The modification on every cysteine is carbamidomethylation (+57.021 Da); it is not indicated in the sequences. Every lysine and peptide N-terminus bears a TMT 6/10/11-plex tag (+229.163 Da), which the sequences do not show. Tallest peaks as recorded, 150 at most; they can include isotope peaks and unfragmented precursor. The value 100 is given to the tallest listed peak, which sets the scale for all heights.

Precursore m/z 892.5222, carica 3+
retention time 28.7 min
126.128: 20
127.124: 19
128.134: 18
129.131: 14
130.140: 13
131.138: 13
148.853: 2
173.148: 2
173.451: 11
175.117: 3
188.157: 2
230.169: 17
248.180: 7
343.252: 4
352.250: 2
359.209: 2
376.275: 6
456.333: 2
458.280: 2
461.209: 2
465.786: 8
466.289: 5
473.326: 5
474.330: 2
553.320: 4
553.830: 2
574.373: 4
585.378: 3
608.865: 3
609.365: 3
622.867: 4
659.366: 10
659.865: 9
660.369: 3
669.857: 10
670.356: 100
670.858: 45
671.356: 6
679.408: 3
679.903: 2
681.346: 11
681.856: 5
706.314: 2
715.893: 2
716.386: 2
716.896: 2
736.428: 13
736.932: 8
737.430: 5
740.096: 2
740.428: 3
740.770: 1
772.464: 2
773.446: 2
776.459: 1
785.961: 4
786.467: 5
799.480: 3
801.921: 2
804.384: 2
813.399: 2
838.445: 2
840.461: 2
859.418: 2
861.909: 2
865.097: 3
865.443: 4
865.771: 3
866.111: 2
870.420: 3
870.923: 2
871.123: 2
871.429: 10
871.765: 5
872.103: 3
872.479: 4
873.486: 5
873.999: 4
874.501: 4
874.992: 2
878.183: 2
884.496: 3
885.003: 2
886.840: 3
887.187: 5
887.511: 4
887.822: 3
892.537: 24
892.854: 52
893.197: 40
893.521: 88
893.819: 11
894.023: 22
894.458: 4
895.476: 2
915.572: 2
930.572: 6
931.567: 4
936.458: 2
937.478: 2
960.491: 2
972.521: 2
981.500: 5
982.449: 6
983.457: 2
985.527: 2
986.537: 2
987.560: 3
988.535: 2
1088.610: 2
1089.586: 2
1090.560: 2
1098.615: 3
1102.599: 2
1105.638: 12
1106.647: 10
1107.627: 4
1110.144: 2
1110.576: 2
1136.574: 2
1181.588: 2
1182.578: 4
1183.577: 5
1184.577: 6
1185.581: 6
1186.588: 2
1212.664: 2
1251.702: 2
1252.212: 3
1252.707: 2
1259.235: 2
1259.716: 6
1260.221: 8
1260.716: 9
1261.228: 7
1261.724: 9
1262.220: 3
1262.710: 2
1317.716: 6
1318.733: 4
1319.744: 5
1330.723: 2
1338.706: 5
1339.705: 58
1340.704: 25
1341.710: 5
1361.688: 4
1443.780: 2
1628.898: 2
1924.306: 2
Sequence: LDKN[Deamidated]GSGLINVPMTFRPK
Match probability: 99%
Chemical formula: C112[13C]12H206N27[15N]3O32S | Calculated monoisotopic mass: 2674.5449 Da | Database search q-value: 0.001 | Measured neutral mass: 2674.545 Da | Residues whose order the peaks leave open: K3-N4, G5-L8, P12-R16
Ion assignments:
126.128 reporter
127.124 reporter
128.134 reporter
129.131 reporter
130.140 reporter
131.138 reporter
230.169 whole tag
343.252 b1
376.275 y1
458.280 b2
465.786 b4^2+
466.289 b4^2+ 13C
473.326 y2
474.330 y2 13C
553.320 y7^2+
622.867 b8^2+
679.408 b9^2+
736.428 b10^2+
736.932 b10^2+ 13C
737.430 b10^2+ 13C2
740.096 y16^3+
740.428 y16^3+ 13C
785.961 b11^2+
786.467 b11^2+ 13C
886.840 precursor-17^3+
930.572 b4
1088.610 y7-17
1105.638 y7
1106.647 y7 13C

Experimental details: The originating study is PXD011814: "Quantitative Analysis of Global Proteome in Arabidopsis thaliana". Organism(s): Arabidopsis thaliana. The sample: material: seedling. Protein digestion was performed with trypsin. Setup: Q Exactive, HCD.